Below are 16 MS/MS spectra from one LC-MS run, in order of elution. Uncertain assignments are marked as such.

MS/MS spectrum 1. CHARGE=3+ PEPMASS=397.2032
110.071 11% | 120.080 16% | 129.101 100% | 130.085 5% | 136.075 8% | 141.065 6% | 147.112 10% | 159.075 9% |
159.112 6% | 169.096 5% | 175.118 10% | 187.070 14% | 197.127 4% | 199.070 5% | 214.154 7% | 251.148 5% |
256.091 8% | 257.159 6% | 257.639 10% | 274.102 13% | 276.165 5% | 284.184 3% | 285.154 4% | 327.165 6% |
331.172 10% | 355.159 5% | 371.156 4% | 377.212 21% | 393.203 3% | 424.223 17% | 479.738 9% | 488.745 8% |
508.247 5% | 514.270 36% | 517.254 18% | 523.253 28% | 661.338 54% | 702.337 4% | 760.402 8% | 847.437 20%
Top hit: [Carbamidomethyl]-VGESVFHTTR
Estimated confidence: highly likely, 85%
Alternatives: anything else (less likely, 15%)
Peak labels: 129.101 (a1), 661.338 (y5), 514.270 (y4), 377.212 (y3), 847.437 (y7), 517.254 (y9++), 424.223 (y7++), 120.080 (F immonium), 187.070 (GE internal), 274.102 (GES internal), 110.071 (H immonium), 331.172 (y5++), 175.118 (y1), 257.639 (y4++), 159.075 (GE-CO internal), 479.738 (y8-H2O++), 760.402 (y6), 256.091 (GES-H2O internal), 488.745 (y8++), 276.165 (y2), 508.247 (b9++)

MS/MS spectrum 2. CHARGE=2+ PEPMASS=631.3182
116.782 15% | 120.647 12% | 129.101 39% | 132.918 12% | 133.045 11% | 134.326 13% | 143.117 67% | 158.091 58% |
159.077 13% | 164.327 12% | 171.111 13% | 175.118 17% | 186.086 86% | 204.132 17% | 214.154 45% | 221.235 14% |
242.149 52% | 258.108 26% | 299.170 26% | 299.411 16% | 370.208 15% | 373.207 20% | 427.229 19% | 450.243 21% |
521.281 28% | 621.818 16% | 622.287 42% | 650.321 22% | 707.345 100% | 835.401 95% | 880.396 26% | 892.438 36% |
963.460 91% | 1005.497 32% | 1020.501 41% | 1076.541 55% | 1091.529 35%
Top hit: [Carbamidomethyl]-GALQQGEAFQR
Estimated confidence: more likely than not, 70%
Alternatives: anything else (less likely, 30%)
Peak labels: 707.345 (y6), 835.401 (y7), 963.460 (y8), 186.086 (b2), 158.091 (a2), 1076.541 (y9), 242.149 (LQ internal), 214.154 (LQ-CO internal), 521.281 (y4), 299.170 (b3), 258.108 (GEA internal), 650.321 (y5), 450.243 (y3), 427.229 (b4), 175.118 (y1), 370.208 (LQQ internal)

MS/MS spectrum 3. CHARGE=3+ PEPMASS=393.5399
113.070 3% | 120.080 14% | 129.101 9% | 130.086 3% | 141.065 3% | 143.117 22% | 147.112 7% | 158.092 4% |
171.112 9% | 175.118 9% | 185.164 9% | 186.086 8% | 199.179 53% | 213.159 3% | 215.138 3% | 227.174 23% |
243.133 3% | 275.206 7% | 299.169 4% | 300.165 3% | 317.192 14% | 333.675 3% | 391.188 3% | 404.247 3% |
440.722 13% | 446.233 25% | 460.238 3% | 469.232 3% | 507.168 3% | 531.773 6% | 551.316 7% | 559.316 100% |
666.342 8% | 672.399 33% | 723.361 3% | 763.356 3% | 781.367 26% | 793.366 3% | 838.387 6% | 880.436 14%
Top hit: [Carbamidomethyl]-AGLVDDFEKK
Estimated confidence: more likely than not, 70%
Alternatives: anything else (less likely, 30%)
Peak labels: 781.367 (y6), 120.080 (F immonium), 880.436 (y7), 440.722 (y7++), 129.101 (y1-H2O), 186.086 (b2), 666.342 (y5), 147.112 (y1), 275.206 (y2), 551.316 (y4), 158.092 (a2), 299.169 (b3), 404.247 (y3), 763.356 (y6-H2O), 130.086 (y1-NH3), 333.675 (y5++), 391.188 (y6++), 507.168 (DDFE internal)

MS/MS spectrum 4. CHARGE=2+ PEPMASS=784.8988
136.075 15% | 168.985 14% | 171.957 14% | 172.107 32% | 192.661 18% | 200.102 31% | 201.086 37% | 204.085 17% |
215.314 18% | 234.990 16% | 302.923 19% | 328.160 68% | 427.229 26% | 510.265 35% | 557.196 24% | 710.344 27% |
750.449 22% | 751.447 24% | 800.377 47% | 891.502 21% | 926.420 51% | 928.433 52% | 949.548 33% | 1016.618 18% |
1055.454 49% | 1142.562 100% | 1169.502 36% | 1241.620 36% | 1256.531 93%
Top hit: [Carbamidomethyl]-AAQVTIQSSGTFSSK
Estimated confidence: less likely, 35%
Alternatives: anything else (more likely than not, 65%)
Peak labels: 1142.562 (y11), 328.160 (b3), 928.433 (y9), 800.377 (y8), 1241.620 (y12), 510.265 (b5-H2O), 172.107 (a2), 200.102 (b2), 427.229 (b4)

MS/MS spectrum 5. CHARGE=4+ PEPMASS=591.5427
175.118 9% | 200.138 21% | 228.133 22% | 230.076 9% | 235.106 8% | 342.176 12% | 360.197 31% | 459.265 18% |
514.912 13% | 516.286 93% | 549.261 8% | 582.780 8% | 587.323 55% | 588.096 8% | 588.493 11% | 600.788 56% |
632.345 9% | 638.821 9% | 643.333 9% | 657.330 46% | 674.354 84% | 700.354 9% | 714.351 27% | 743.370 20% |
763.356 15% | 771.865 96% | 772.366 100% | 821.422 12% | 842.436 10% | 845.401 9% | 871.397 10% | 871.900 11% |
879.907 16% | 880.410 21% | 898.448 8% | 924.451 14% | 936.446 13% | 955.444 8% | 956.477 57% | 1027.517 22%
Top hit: [Carbamidomethyl]-RLTGFHETSNINDFSAGVANR
Estimated confidence: about even, 40%
Alternatives: RLTGFH[Carbamidomethyl]ETSNINDFSAGVANR (less likely, 10%); anything else (about even, 50%)
The doubt is over which residue is modified.
Peak labels (top candidate): 772.366 (b13++ isotope), 771.865 (b13++), 516.286 (y5), 674.354 (y7), 600.788 (b10++), 587.323 (y6), 657.330 (b11++), 360.197 (y3), 714.351 (b12++), 228.133 (NI internal), 200.138 (NI-CO internal), 880.410 (b15-H2O++ isotope), 459.265 (y4), 879.907 (b15-H2O++), 763.356 (b13-NH3++), 514.912 (b13+++), 936.446 (y9), 821.422 (y8), 342.176 (NIN internal), 632.345 (b5), 845.401 (b14++), 175.118 (y1), 230.076 (ND internal), 898.448 (b7), 235.106 (FS internal)

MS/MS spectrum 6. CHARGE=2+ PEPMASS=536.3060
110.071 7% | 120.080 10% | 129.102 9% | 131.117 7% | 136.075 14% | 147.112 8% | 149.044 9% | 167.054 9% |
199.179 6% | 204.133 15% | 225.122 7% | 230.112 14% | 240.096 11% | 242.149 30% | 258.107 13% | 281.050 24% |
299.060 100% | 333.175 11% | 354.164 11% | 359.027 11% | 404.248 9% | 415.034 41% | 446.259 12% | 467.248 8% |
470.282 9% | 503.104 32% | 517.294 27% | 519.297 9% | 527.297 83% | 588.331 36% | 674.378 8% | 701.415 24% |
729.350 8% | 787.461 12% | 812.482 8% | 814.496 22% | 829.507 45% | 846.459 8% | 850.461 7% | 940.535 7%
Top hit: QEILAALE[Carbamidomethyl]K
Estimated confidence: more likely than not, 65%
Alternatives: QEILAALEK[Carbamidomethyl] (less likely, 10%); anything else (less likely, 25%)
The doubt is over which residue is modified.
Peak labels (top candidate): 527.297 (parent-H2O++), 588.331 (y5), 517.294 (y4), 701.415 (y6), 814.496 (y7), 230.112 (a2), 258.107 (b2), 446.259 (y3), 333.175 (y2), 354.164 (b3-NH3), 240.096 (b2-H2O), 129.102 (y1-H2O), 147.112 (y1), 467.248 (b4-NH3)

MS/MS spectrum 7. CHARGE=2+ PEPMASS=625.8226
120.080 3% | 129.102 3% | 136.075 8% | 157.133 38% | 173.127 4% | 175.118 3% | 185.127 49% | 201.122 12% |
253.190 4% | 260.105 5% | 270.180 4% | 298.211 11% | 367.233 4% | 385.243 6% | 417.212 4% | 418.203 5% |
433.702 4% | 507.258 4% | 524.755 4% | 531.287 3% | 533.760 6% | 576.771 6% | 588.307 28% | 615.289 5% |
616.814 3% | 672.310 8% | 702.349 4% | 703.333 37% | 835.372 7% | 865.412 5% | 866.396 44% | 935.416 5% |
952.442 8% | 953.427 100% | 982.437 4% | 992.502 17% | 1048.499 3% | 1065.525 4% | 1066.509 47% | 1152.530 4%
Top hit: ALLSYDGLNQ[Deamidated]R
Estimated confidence: more likely than not, 65%
Alternatives: ALLSYDGLN[Deamidated]QR (less likely, 30%)
The doubt is over which residue is modified.
Peak labels (top candidate): 953.427 (y8), 185.127 (b2), 1066.509 (y9), 866.396 (y7), 157.133 (a2), 703.333 (y6), 588.307 (y5), 201.122 (LS internal), 298.211 (b3), 136.075 (Y immonium), 533.760 (y9++), 385.243 (b4), 418.203 (y3), 935.416 (y8-H2O), 367.233 (b4-H2O), 433.702 (y7++), 702.349 (b7-H2O), 173.127 (LS-CO internal), 524.755 (y9-H2O++), 616.814 (parent-H2O++), 175.118 (y1), 531.287 (y4), 1048.499 (y9-H2O)

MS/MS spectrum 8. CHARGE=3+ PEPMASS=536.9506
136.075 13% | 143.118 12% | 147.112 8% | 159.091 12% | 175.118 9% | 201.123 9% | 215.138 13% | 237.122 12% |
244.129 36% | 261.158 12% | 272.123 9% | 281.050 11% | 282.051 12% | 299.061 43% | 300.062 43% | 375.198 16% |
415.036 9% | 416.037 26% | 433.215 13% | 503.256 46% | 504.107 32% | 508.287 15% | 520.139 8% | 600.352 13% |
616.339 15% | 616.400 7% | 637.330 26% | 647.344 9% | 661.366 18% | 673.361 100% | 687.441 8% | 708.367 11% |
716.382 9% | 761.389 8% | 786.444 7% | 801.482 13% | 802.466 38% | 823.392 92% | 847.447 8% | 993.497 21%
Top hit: [Carbamidomethyl]-HTLVEADIGIQAER
Estimated confidence: about even, 40%
Alternatives: H[Carbamidomethyl]TLVEADIGIQAER (less likely, 25%); anything else (less likely, 35%)
The doubt is over which residue is modified.
Peak labels (top candidate): 673.361 (y6), 823.392 (b7), 503.256 (y4), 637.330 (b5), 993.497 (b9), 375.198 (y3), 616.339 (y5), 508.287 (b4), 215.138 (TL internal), 708.367 (b6), 175.118 (y1), 786.444 (y7)

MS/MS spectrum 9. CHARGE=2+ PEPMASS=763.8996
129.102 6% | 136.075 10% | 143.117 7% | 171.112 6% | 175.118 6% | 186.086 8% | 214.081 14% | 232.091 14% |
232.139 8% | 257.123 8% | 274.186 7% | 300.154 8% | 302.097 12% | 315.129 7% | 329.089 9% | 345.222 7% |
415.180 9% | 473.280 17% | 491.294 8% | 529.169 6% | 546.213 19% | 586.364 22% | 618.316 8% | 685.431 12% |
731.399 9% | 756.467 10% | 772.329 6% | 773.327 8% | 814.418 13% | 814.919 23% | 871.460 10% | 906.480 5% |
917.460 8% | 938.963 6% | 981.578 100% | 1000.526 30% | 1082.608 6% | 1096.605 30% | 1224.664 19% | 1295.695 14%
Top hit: [Carbamidomethyl]-SSAQDPQAVLGALGR
Estimated confidence: more likely than not, 70%
Alternatives: anything else (less likely, 30%)
Peak labels: 981.578 (y10), 1096.605 (y11), 586.364 (y6), 546.213 (b5), 1224.664 (y12), 473.280 (y5), 232.091 (b2), 1295.695 (y13), 214.081 (b2-H2O), 685.431 (y7), 756.467 (y8), 491.294 (y10++), 232.139 (y2), 345.222 (y3), 315.129 (AQD internal), 143.117 (AV-CO internal), 175.118 (y1), 171.112 (AV internal)

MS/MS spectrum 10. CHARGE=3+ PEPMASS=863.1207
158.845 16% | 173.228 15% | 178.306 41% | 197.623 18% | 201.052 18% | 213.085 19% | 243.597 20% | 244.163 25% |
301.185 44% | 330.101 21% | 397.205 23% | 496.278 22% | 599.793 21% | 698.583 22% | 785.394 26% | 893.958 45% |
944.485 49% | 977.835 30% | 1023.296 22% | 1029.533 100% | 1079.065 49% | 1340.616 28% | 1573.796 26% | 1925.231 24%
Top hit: ISTEVGITNVDLSTVDK[Carbamidomethyl]DQSIAPK
Estimated confidence: less likely, 10%
Alternatives: ISTEVGITNVDLSTVDKD[Carbamidomethyl]QSIAPK (less likely, 10%); ISTEVGITNVDLSTVD[Carbamidomethyl]KDQSIAPK (less likely, 10%); ISTEVGITNVD[Carbamidomethyl]LSTVDKDQSIAPK (less likely, 5%); anything else (more likely than not, 65%)
The doubt is over which residue is modified.
Peak labels (top candidate): 1029.533 (y19++), 944.485 (y17++), 1079.065 (y20++), 893.958 (y16++), 1573.796 (y14), 244.163 (y2)

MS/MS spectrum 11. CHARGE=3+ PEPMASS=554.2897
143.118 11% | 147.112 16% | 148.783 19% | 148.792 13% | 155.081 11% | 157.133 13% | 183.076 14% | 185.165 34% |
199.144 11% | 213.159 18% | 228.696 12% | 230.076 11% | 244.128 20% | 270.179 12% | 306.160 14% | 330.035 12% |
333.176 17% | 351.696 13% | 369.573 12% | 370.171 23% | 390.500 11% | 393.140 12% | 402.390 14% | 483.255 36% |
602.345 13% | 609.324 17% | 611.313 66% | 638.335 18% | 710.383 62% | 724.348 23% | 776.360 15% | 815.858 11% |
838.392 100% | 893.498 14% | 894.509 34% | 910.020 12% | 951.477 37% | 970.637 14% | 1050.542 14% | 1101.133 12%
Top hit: [Carbamidomethyl]-SPAGLQVLNDYLADK
Estimated confidence: more likely than not, 70%
Alternatives: anything else (less likely, 30%)
Peak labels: 838.392 (y7), 611.313 (b6), 710.383 (b7), 951.477 (y8), 483.255 (b5), 185.165 (VL-CO internal), 724.348 (y6), 370.171 (b4), 244.128 (y2-H2O), 213.159 (VL internal), 333.176 (y3), 609.324 (y5), 147.112 (y1), 1050.542 (y9), 393.140 (NDY internal), 230.076 (ND internal)

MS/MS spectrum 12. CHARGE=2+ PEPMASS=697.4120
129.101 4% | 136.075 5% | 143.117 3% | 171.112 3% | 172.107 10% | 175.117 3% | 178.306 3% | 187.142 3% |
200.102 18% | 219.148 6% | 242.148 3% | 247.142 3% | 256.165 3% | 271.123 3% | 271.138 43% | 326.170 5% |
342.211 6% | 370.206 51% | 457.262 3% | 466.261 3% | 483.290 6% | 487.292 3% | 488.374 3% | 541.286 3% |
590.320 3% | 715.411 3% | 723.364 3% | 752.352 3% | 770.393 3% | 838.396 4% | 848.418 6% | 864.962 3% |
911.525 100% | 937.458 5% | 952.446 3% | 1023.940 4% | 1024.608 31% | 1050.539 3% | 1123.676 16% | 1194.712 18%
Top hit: [Carbamidomethyl]-AAAVLPVLDLAQR
Estimated confidence: more likely than not, 70%
Alternatives: anything else (less likely, 30%)
Peak labels: 911.525 (y8), 370.206 (b4), 271.138 (b3), 1024.608 (y9), 200.102 (b2), 1194.712 (y11), 1123.676 (y10), 172.107 (a2), 483.290 (b5), 342.211 (a4), 171.112 (AV internal), 175.117 (y1), 143.117 (AV-CO internal), 242.148 (AAV internal), 715.411 (y6), 487.292 (y4)

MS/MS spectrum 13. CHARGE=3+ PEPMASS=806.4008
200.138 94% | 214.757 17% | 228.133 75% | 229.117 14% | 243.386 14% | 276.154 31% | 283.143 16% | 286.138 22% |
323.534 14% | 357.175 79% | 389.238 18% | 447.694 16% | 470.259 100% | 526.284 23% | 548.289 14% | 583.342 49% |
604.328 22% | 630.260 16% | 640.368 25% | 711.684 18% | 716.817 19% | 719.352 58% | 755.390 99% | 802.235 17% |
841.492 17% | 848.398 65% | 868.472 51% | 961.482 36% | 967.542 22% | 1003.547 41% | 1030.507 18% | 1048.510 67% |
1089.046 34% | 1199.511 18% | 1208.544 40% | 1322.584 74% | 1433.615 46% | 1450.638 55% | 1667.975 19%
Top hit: [Carbamidomethyl]-AVELLGDIVQNC[Carbamidomethyl]SLEDSQIEK
Estimated confidence: more likely than not, 70%
Alternatives: anything else (less likely, 30%)
Peak labels: 470.259 (b4), 755.390 (b7), 200.138 (a2), 357.175 (b3), 228.133 (b2), 1322.584 (y11), 1048.510 (y9), 848.398 (y7), 719.352 (y6), 1450.638 (y12), 868.472 (b8), 583.342 (b5), 1433.615 (y12-NH3), 1208.544 (y10), 961.482 (y8), 276.154 (y2), 640.368 (b6), 286.138 (LGD internal), 967.542 (b9), 604.328 (y5), 716.817 (y12-H2O++), 1030.507 (y9-H2O), 389.238 (y3), 229.117 (VE internal)

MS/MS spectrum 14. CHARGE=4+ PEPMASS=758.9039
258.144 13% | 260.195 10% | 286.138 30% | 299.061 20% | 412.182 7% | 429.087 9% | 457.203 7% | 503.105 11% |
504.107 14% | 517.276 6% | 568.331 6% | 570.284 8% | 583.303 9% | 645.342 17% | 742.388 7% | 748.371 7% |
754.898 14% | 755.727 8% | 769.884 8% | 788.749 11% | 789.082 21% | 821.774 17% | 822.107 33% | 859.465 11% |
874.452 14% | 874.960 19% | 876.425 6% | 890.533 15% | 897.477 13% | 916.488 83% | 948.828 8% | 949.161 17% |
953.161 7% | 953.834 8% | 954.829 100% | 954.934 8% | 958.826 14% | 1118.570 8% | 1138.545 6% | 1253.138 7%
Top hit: [Carbamidomethyl]-IDGNLVVRPYTPISSDDDKGFVDLVIK
Estimated confidence: less likely, 30%
Alternatives: ID[Carbamidomethyl]GNLVVRPYTPISSDDDKGFVDLVIK (less likely, 5%); anything else (more likely than not, 65%)
The doubt is over which residue is modified.
Peak labels (top candidate): 954.829 (y26+++), 916.488 (y25+++), 822.107 (y22+++ isotope), 286.138 (b2), 789.082 (y21+++ isotope), 874.960 (y16++ isotope), 821.774 (y22+++), 890.533 (y8), 874.452 (y16++), 897.477 (y24+++), 258.144 (a2), 859.465 (y23+++), 788.749 (y21+++), 260.195 (y2), 583.303 (y16+++), 755.727 (y20+++), 570.284 (b5), 457.203 (b4)

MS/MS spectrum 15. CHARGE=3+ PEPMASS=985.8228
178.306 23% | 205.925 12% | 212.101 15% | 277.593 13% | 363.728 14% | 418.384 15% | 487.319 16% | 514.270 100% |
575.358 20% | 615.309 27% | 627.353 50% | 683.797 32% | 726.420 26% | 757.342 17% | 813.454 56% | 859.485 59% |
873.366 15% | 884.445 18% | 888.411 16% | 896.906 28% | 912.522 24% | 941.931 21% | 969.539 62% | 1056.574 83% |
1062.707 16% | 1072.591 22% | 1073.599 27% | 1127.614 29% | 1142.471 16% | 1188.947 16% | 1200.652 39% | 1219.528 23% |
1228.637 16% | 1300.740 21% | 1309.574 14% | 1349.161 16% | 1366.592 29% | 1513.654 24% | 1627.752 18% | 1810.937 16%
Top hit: DK[Carbamidomethyl]ASGVC[Carbamidomethyl]IDSEFFLTTASGVSVLPQNR
Estimated confidence: less likely, 20%
Alternatives: D[Carbamidomethyl]KASGVC[Carbamidomethyl]IDSEFFLTTASGVSVLPQNR (less likely, 20%); [Carbamidomethyl]-DKASGVC[Carbamidomethyl]IDSEFFLTTASGVSVLPQNR (less likely, 10%); anything else (about even, 50%)
The doubt is over which residue is modified.
Peak labels (top candidate): 514.270 (y4), 1056.574 (y10), 969.539 (y9), 813.454 (y7), 627.353 (y5), 683.797 (b12++), 1366.592 (b12), 1127.614 (y11), 615.309 (b6), 726.420 (y6), 912.522 (y8), 1513.654 (b13), 1219.528 (b11), 941.931 (b17-NH3++), 757.342 (b13++), 888.411 (b8)

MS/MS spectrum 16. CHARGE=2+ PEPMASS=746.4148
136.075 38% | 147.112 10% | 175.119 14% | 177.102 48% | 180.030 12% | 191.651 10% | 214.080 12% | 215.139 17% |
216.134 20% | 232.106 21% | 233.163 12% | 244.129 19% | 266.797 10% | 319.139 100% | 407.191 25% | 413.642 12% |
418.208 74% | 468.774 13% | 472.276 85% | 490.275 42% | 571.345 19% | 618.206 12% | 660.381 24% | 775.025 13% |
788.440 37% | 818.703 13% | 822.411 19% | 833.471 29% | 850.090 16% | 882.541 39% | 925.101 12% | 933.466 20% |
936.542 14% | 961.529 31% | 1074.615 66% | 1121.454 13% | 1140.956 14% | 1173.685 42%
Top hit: [Carbamidomethyl]-FNVLQYVVPEVK
Estimated confidence: more likely than not, 70%
Alternatives: anything else (less likely, 30%)
Peak labels: 319.139 (b2), 472.276 (y4), 418.208 (b3), 1074.615 (y9), 177.102 (a1), 1173.685 (y10), 136.075 (Y immonium), 961.529 (y8), 833.471 (y7), 571.345 (y5), 822.411 (b6), 147.112 (y1)

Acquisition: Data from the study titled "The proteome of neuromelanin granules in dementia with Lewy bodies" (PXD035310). The sample was sourced from Homo sapiens. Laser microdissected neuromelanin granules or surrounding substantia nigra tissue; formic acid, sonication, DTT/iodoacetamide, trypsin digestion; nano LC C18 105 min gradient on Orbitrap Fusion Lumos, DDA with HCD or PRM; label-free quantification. Protease used: trypsin. Acquired on Orbitrap Fusion Lumos with HCD.